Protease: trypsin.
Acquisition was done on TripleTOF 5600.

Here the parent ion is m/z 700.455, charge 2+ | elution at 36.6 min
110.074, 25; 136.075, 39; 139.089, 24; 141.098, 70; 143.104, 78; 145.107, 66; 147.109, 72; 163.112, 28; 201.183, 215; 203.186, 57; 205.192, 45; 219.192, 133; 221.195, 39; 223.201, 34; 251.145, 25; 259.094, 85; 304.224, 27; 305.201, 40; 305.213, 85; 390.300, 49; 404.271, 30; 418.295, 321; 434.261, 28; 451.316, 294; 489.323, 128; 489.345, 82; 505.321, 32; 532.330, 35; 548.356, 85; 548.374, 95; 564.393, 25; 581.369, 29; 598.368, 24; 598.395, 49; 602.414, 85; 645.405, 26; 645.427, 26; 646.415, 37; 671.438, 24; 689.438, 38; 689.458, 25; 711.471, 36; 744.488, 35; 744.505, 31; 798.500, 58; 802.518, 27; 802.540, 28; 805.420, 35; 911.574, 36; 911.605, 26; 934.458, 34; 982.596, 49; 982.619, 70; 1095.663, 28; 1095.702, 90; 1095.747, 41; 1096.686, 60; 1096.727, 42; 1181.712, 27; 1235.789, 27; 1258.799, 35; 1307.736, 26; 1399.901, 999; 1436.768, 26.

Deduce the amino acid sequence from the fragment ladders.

The 2+ precursor ion, m/z 700.455, has neutral mass 1398.895 Da.

y ladder, starting at 19.018 for water plus a proton, read from the C-terminus:
y1 451.316: +432.298 = K(+304.21)
y2 598.395: +147.079 = F
y3 711.471: +113.076 = L/I
y4 798.500: +87.029 = S
y5 911.574: +113.074 = L/I
y6 982.619: +71.045 = A
Remainder from the last y ion to MH+: 417.28 = L/I with the terminal +304.21

In the b series, reading runs from the N-terminus and begins at a proton (1.007):
b1 418.295: +417.288 = L/I with the terminal +304.21
b3 602.414: +184.119 = a gap (could be A + L/I, in either order)
b4 689.458: +87.044 = S
b5 802.540: +113.082 = L/I
Subtract the last b ion from the whole peptide (MH+, less water): 579.35 = a gap (could be F + K(+304.21), or K(+304.21) + M(+15.99), in either order)

So the match is [iTRAQ8plex]-LALSLFK[iTRAQ8plex], and its mass works out to 1398.906 Da. The mass differences alone cannot distinguish L from I.

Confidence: very high, 99%
What each peak is:
451.316 y1
598.395 y2
711.471 y3
798.500 y4
911.574 y5
982.619 y6
418.295 b1
602.414 b3
689.458 b4
802.540 b5
581.369 y2-NH3
671.438 b4-H2O
390.300 a1
1399.901 prec
305.213 intact tag